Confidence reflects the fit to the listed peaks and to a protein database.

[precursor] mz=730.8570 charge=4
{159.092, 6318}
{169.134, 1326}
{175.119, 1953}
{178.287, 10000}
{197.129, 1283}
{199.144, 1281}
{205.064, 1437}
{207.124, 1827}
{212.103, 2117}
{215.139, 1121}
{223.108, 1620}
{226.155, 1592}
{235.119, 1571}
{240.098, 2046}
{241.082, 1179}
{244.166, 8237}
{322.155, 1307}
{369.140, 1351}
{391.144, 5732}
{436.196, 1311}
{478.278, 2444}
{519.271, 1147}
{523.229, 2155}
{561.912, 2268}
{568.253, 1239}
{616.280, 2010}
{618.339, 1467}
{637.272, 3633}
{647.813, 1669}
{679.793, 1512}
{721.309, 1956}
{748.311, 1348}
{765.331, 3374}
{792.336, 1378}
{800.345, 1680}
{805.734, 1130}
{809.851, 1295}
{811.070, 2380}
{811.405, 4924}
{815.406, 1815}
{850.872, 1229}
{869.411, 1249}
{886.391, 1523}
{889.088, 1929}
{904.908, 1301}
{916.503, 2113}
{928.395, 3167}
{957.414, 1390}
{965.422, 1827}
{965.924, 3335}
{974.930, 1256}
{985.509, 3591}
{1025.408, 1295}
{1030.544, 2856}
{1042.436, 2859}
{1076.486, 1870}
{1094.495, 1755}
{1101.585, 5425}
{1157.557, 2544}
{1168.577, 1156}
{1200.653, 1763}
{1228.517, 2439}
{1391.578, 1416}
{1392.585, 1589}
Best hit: M(ox)GWVPPMGSHSDALTHVANGQIVIC(cam)AR
Confidence in the match: high
Mods: oxidation on M1 and carbamidomethylation on C25
Chemical formula: C125H198N38O37S3
Theoretical neutral mass: 2919.3942 Da
Precursor mass error: +1.6 ppm
Matched intensity: 26%
Backbone bonds with an ion: 10 of 26
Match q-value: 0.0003
From protein: Recombination-associated protein RdgC (rdgC, Q8XEA1)
Location: 43-69
Measured neutral mass: 2919.399 Da
Residues the ladder does not order: M1-G2, P5-H16, G20-I22, I24-A26
Fragment annotation:
175.119 y1
519.271 y4
618.339 y5
916.503 y8
1030.544 y9
1101.585 y10
1200.653 y11
811.070 y23+++
205.064 b2
391.144 b3
159.092 W immonium
811.405 y23+++ isotope

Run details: Sample: Escherichia coli. Peptides were produced with trypsin as the protease. The data come from Orbitrap Fusion Lumos.